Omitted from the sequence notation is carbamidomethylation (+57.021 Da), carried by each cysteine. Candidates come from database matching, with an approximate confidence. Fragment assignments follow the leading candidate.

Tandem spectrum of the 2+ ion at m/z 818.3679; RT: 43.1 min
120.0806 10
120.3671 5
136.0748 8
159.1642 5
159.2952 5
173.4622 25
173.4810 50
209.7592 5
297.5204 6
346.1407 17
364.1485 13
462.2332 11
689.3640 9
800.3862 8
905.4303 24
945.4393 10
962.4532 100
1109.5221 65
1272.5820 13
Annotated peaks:
462.23 → y4+
689.36 → y6+ +NL
905.43 → y8+ +SE
962.45 → y9+ +G
1109.52 → y10+ +F
1272.58 → y11+ +Y
364.15 → b3+ +ESF
800.39 → y7-H2O+
945.44 → y9-NH3+
346.14 → b3-H2O+
120.08 → imm(F)
136.07 → imm(Y)
ID: ESFYFGSENLSAER - 0.90
Monoisotopic mass: 1634.7213 Da
Matched intensity: 74%
Bond coverage: 6 of 13
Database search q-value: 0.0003
Protein: 2-OG-Fe(II) oxygenase superfamily protein (isp7, B6K774)
Protein positions: 178-191
Taxon: Schizosaccharomyces japonicus
Measured neutral mass: 1634.721 Da

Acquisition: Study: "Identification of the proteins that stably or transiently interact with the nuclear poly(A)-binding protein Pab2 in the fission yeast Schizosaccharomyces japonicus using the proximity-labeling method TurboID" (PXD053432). Source organism: Schizosaccharomyces japonicus. The study asks which proteins stably or transiently associate with the nuclear poly(A)-binding protein Pab2 in fission yeast Schizosaccharomyces japonicus, as part of work on Pab2's role in centromeric heterochromatin. Biotinylated proteins from a strain expressing Pab2-TurboID were compared with those from the untagged parental strain. The sample: material: vegetative cells; genotype: Pab2-TurboID fusion; treatment: bait: Pab2-TurboID proximity labeling; extract: streptavidin enrichment of biotinylated proteins. Proteins were proteolysed with trypsin. Mass spectrometer: Orbitrap Fusion. Fragmentation method: HCD.